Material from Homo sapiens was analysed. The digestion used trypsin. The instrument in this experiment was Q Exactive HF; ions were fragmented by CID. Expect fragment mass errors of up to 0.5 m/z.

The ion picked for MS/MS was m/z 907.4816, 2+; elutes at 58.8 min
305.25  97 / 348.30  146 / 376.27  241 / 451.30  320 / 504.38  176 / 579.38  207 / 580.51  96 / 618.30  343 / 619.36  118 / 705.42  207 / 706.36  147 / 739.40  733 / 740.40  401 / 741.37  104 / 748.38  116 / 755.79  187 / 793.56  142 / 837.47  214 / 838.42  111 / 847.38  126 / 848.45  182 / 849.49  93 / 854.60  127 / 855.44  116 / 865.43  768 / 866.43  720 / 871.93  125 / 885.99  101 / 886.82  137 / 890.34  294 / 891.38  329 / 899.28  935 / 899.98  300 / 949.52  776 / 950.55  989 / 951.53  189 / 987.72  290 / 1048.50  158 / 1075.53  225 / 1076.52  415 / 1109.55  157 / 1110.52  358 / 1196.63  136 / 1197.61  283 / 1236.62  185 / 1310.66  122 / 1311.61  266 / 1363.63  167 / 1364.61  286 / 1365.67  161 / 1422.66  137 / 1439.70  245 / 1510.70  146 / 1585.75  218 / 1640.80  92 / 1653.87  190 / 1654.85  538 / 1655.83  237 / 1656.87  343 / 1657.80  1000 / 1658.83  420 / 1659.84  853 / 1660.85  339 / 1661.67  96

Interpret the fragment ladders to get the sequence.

In neutral form, the 2+ precursor at m/z 907.4816 has a mass of 1812.949 Da.

Starting from water plus a proton (19.018), the y series reads from the C-terminus:
y1 451.30: +432.28 = K(+304.21)
y2 579.38: +128.08 = Q
y3 739.40: +160.02 = C(+57.02)
y5 949.52: +210.12 = possibly L/I + P (order not shown)
y6 1109.55: +160.03 = C(+57.02)
y7 1196.63: +87.08 = S
y8 1310.66: +114.03 = N
From: last y ion; to: whole peptide (MH+); difference: 503.30 = possibly A + Q, after taking off the terminal +304.21 (order not shown)

b ions: N-terminus first, starting mass one proton (1.007):
b1 376.27: +375.26 = A with the terminal +304.21
b2 504.38: +128.11 = Q
b3 618.30: +113.92 = N
b4 705.42: +87.12 = S
b5 865.43: +160.01 = C(+57.02)
b7 1075.53: +210.10 = possibly L/I + P (order not shown)
b9 1363.63: +288.10 = possibly C(+57.02) + Q (order not shown)
Last b -> MH+ - H2O (whole peptide): 432.32 = K(+304.21)

From these steps alone: [TMTpro]-AQNSC[Carbamidomethyl]<gap 210.10>C[Carbamidomethyl]QK[TMTpro].

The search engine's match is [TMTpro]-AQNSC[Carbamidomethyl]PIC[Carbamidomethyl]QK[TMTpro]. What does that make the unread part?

210.10: PI, 210.137 by calculation
Whole peptide: calculated 1812.947 Da, measured 1812.949.

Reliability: secure, 99%
Annotated peaks:
mz,ion
451.30,y1
579.38,y2
739.40,y3
949.52,y5
1109.55,y6
1196.63,y7
1310.66,y8
376.27,b1
504.38,b2
618.30,b3
705.42,b4
865.43,b5
1075.53,b7
1363.63,b9
847.38,b5-H2O
848.45,b5-NH3
348.30,a1
899.28,parent-NH3^2+
580.51,y2 13C
619.36,b3 13C
740.40,y3 13C
849.49,b5-NH3 13C